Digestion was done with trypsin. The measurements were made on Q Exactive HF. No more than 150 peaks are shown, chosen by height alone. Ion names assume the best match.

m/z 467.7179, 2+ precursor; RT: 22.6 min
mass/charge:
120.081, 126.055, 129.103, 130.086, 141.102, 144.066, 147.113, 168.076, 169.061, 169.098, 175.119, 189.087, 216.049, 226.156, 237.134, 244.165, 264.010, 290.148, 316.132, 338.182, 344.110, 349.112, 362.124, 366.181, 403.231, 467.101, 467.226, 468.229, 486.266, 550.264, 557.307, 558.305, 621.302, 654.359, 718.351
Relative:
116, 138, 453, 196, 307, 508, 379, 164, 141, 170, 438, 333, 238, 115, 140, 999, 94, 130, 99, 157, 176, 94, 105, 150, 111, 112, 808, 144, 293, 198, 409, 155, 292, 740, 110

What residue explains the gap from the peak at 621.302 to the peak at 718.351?
Gap: 97.049 | Match: proline (P) | Residue mass: 97.053

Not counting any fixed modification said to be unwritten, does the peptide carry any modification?
The answer is yes: oxidation on M5.

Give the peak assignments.
  175.119 y1
  290.148 y2
  403.231 y3
  550.264 y4
  621.302 y5
  718.351 y6
  486.266 y4-64
  557.307 y5-64
  654.359 y6-64
  189.087 a2
  316.132 int PAM(+15.99)

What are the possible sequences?
DTPAM(+15.99)IDR
Confidence: 0.99

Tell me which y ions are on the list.
y1, y2, y3, y4, y5 and y6.

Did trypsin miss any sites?
Zero.

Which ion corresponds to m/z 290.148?
Peak m/z 290.148 -> y2: the last 2 residues (DR), charge 1+.

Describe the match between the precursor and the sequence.
Compared with the calculated m/z (467.7186), the error amounts to -1.4 ppm.